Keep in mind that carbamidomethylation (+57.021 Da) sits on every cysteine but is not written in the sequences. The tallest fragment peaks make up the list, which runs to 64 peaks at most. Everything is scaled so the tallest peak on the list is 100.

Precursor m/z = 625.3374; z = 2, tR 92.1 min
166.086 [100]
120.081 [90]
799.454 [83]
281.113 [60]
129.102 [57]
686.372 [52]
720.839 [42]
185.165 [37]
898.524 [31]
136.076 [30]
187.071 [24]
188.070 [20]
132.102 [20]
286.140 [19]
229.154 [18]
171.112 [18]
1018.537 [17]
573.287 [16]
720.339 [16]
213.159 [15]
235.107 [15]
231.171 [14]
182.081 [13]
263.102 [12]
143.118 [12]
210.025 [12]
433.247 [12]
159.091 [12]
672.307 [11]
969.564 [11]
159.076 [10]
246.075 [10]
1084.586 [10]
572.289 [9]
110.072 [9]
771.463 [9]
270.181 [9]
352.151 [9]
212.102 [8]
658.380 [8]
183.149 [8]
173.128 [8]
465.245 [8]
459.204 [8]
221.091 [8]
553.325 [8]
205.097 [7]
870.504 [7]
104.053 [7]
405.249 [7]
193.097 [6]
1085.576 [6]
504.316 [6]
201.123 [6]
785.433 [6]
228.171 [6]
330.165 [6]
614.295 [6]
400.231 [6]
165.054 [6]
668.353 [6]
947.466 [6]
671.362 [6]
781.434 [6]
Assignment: KVETDIIVADF, 99%
Elemental formula: C57H92N12O19
Calculated mass: 1248.6602 Da
Precursor mass error: +0.1 ppm
Bond coverage: 7 of 10
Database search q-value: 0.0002
Protein: Inactive hydroxysteroid dehydrogenase-like protein 1 (HSDL1, Q3SXM5)
Position in protein: 116-126
Assignments: 166.086 is y1, 281.113 is y2, 352.151 is y3, 228.171 is b2, 573.287 is b5, 686.372 is b6, 799.454 is b7, 400.231 is b7^2+, 898.524 is b8, 969.564 is b9, 1084.586 is b10, 263.102 is y2-18, 658.380 is a6, 771.463 is a7, 143.118 is int. VA-28, 159.076 is int. AD-28, 171.112 is int. VA, 185.165 is int. IV-28, 187.071 is int. AD, 213.159 is int. IV, 286.140 is int. VAD, 330.165 is int. VET, 120.081 is imm. F

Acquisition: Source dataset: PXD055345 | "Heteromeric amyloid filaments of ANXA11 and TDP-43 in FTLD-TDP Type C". Species: Homo sapiens. The sample: material: prefrontal cortex, sarkosyl-insoluble filament extract; clinical group: FTLD-TDP type C; extract: sarkosyl-insoluble, chymotrypsin digest; fraction: 2. Protein cleavage by chymotrypsin. MS/MS on Q Exactive Plus, fragmentation by HCD.